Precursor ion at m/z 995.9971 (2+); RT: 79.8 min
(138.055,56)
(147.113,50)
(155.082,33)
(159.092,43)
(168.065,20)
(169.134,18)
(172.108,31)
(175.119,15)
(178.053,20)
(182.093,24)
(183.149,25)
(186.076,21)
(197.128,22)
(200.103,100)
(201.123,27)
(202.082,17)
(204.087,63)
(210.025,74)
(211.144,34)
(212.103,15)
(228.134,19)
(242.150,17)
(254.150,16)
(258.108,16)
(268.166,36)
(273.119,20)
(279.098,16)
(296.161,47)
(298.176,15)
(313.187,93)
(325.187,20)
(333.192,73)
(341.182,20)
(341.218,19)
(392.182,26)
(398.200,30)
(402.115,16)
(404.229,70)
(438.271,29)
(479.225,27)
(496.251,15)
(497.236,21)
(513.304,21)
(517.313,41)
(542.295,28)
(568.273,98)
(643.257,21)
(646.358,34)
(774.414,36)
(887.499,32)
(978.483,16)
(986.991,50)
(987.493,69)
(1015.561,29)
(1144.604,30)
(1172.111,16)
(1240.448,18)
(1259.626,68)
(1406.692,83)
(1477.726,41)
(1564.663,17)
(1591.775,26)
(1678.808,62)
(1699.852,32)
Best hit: QAISNAFDEQLQELAWK 99%
Formula: C89H135N23O29
Calculated mass: 1989.9796 Da
Precursor error: +0.0 ppm
Explained intensity: 61%
Cleavages seen: 15 of 16
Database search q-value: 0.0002
From protein: CYRIA/CYRIB Rac1 binding domain-containing protein (PLOB_00027705, A0ABN8NVF3)
Taxon: Porites lobata
Observed mass: 1989.980 Da
Order not shown by the fragments: Q1-A2
Annotation: 147.113 = y1 +K, 333.192 = y2 +W, 404.229 = y3 +A, 517.313 = y4 +L, 646.358 = y5 +E, 774.414 = y6 +Q, 887.499 = y7 +L, 1015.561 = y8 +Q, 1144.604 = y9 +E, 1259.626 = y10 +D, 1406.692 = y11 +F, 1477.726 = y12 +A, 1591.775 = y13 +N, 1678.808 = y14 +S, 200.103 = b2 +QA, 313.187 = b3 +I, 182.093 = b2-H2O, 296.161 = b3-NH3, 496.251 = b5-H2O, 497.236 = b5-NH3, 568.273 = b6-NH3, 172.108 = a2, 986.991 = prec-H2O++, 987.493 = prec-NH3++, 201.123 = int. IS, 202.082 = int. SN, 242.150 = int. QL, 258.108 = int. EQ, 273.119 = int. SNA, 159.092 = imm. W

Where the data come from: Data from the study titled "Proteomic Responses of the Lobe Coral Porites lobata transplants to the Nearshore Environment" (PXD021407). Sample: Porites lobata. Sample details: material: coral fragment; extract: host S9 post-mitochondrial protein fraction, tryptic digest. Digestion enzyme: trypsin. Acquired on Q Exactive with HCD.